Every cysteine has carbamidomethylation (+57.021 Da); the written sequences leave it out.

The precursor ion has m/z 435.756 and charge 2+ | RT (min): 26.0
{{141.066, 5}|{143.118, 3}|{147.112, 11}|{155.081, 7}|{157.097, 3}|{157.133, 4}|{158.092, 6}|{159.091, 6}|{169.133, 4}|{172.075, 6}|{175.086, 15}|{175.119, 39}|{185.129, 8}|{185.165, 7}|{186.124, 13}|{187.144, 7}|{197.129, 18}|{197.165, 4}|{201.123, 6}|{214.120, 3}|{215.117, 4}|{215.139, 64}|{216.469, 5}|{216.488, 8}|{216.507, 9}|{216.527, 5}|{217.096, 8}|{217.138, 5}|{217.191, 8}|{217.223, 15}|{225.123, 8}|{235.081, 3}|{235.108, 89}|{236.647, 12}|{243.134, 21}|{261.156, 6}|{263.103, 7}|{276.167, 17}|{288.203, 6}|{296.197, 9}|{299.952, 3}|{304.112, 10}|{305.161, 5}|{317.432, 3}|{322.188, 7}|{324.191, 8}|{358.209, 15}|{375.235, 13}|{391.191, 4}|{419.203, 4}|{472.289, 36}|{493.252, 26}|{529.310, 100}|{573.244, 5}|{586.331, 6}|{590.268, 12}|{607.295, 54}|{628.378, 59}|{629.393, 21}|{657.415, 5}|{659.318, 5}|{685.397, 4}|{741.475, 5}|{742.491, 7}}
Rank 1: ELVGPVTR
Confidence in the match: very strong, 99%
Mods: none; Intensity explained: 48%; Cleavages seen: 6 of 7; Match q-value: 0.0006; Species: Bos taurus; Neutral mass: 869.497 Da; Residues whose order the peaks leave open: E1-L2
Assignments:
175.119	y1+
276.167	y2+
375.235	y3+
472.289	y4+
236.647	y4++
529.310	y5+
628.378	y6+
243.134	b2+
158.092	y1-NH3+
358.209	y3-NH3+
225.123	b2-H2O+
324.191	b3-H2O+
215.139	a2+
155.081	internal-GP
157.097	internal-VG
169.133	internal-PV-CO
197.129	internal-PV
201.123	internal-VT

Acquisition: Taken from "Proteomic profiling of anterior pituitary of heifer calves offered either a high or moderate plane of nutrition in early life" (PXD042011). The sample is from Bos taurus. The sample: material: anterior pituitary; time: 21 weeks of age. Digestion enzyme: trypsin. Spectra from Q Exactive HF, fragmentation method HCD.